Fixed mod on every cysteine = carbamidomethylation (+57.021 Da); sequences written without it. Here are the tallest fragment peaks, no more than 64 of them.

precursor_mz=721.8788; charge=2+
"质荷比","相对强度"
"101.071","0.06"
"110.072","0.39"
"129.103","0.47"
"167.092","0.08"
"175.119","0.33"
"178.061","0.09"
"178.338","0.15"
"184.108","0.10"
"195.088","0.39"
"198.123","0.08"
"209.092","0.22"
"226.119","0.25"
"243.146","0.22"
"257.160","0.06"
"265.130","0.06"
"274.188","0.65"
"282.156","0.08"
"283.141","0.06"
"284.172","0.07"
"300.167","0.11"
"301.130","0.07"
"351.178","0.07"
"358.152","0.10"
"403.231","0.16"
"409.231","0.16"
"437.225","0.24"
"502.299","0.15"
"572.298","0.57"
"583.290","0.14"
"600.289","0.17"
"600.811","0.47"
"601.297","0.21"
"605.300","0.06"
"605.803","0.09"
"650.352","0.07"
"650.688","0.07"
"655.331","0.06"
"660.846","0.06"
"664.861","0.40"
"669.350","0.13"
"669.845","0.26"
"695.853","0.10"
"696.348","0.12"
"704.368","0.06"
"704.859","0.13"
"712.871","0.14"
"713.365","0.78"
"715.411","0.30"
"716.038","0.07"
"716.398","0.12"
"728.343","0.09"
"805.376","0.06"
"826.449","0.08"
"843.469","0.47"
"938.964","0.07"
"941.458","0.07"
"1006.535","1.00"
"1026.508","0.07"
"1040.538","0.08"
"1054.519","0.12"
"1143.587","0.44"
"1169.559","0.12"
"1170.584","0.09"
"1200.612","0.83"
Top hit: NKGHYQNVVEVR
How sure: very high, 99%
Mods: none
Monoisotopic mass: 1441.7426 Da
Error: +0.3 ppm
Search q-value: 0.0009
Protein's organism: Homo sapiens
Observed mass: 1441.743 Da
Termini: one end was not made by the enzyme
Peak annotations: 101.071: imm. Q | 110.072: imm. H | 167.092: GH-CO internal | 175.119: y1 | 195.088: GH internal | 226.119: b2-NH3 | 243.146: b2 | 257.160: y2-NH3 | 274.188: y2 | 282.156: b3-H2O | 283.141: b3-NH3 | 300.167: b3 | 301.130: HY internal | 358.152: GHY internal | 403.231: y3 | 409.231: a4 | 437.225: b4 | 502.299: y4 | 572.298: y9^2+ | 600.289: b5 | 600.811: y10^2+ | 664.861: y11^2+ | 712.871: prec-H2O^2+ | 713.365: prec-NH3^2+ | 715.411: y6 | 728.343: b6 | 826.449: y7-NH3 | 843.469: y7 | 941.458: b8 | 1006.535: y8 | 1040.538: b9 | 1143.587: y9 | 1169.559: b10 | 1200.612: y10

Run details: The sample originates from Homo sapiens. Sample conditions: material: sperm; extract: acid-extracted protamines, gel bands of protamine 1 and 2. Enzymatic digestion was performed using trypsin. Mass spectrometer used: Orbitrap Fusion Lumos.